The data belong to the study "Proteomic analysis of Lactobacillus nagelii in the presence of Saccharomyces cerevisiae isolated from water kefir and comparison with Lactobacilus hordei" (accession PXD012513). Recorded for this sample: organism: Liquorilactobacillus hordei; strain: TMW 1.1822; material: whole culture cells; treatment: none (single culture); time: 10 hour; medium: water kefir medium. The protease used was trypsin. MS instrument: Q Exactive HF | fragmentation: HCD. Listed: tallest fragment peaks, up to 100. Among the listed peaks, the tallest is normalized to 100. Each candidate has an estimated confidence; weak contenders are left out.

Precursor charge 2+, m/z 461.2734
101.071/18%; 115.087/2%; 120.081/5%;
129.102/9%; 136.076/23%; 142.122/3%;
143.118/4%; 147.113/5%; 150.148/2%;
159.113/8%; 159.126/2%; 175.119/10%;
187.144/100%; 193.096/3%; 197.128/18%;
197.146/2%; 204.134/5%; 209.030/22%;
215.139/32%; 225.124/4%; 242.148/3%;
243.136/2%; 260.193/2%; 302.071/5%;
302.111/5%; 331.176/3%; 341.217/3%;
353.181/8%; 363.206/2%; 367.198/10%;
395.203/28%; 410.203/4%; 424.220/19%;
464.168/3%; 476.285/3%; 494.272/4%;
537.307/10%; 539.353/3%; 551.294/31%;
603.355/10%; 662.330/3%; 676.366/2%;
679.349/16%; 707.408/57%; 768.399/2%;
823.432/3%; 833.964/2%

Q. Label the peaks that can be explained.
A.
* 129.102 = y1-H2O
* 136.076 = imm Y
* 147.113 = y1
* 187.144 = a2
* 197.128 = b2-H2O
* 204.134 = y2
* 215.139 = b2
* 341.217 = GLIG internal
* 367.198 = y3
* 424.220 = y4
* 537.307 = y5
* 707.408 = y7

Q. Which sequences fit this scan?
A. TIGLIGYGK, 0.99

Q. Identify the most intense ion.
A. m/z 187.144 is a2: the first 2 residues (TI), charge 1+, minus CO.

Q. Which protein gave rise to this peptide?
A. Lactate dehydrogenase (BSQ49_09040, A0A3S6QVK1, Liquorilactobacillus hordei), residues 136 to 144.